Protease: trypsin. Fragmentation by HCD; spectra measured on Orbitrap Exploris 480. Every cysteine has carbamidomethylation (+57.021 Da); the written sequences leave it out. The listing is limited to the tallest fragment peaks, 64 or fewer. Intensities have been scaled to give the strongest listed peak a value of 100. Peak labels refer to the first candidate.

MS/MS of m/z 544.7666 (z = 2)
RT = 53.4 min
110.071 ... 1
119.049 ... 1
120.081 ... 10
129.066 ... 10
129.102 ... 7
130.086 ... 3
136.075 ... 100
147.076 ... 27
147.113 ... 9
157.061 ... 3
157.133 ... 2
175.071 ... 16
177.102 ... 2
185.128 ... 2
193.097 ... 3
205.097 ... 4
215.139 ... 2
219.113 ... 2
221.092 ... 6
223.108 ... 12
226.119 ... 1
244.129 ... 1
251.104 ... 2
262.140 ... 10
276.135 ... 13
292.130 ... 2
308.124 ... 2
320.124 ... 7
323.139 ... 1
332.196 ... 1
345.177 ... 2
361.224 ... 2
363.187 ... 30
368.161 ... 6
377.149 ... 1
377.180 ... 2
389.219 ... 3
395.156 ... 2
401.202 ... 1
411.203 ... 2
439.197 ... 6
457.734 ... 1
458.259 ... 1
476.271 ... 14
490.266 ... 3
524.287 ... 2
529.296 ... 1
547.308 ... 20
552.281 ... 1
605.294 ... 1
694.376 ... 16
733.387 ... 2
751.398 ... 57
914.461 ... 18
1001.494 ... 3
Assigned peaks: F immonium at 120.081 | y1-H2O+ at 129.102 | y1-NH3+ at 130.086 | Y immonium at 136.075 | a2+ at 147.076 | y1+ at 147.113 | b2-H2O+ at 157.061 | int AI-CO at 157.133 | b2+ at 175.071 | int GF-CO at 177.102 | int AI at 185.128 | int YG-CO at 193.097 | int GF at 205.097 | int IT at 215.139 | int FA at 219.113 | int YG at 221.092 | int SY-CO at 223.108 | y2-H2O+ at 244.129 | int SY at 251.104 | y2+ at 262.140 | int GFA at 276.135 | int SYG at 308.124 | b3-H2O+ at 320.124 | int FAI at 332.196 | y3-H2O+ at 345.177 | y3+ at 363.187 | int YGF at 368.161 | b4-H2O+ at 377.149 | int GFAI at 389.219 | b4+ at 395.156 | int AITD at 401.202 | int YGFA at 439.197 | y8++ at 457.734 | y4-H2O+ at 458.259 | y4+ at 476.271 | y5-H2O+ at 529.296 | y5+ at 547.308 | y6+ at 694.376 | y7-H2O+ at 733.387 | y7+ at 751.398 | y8+ at 914.461 | y9+ at 1001.494
Peptide call: SSYGFAITDK, probability 0.99
Mods: none
Formula: C49H73N11O17
Backbone bonds with an ion: 9 of 9
Precursor neutral mass: 1087.519 Da
Order not fixed by the main ion series: none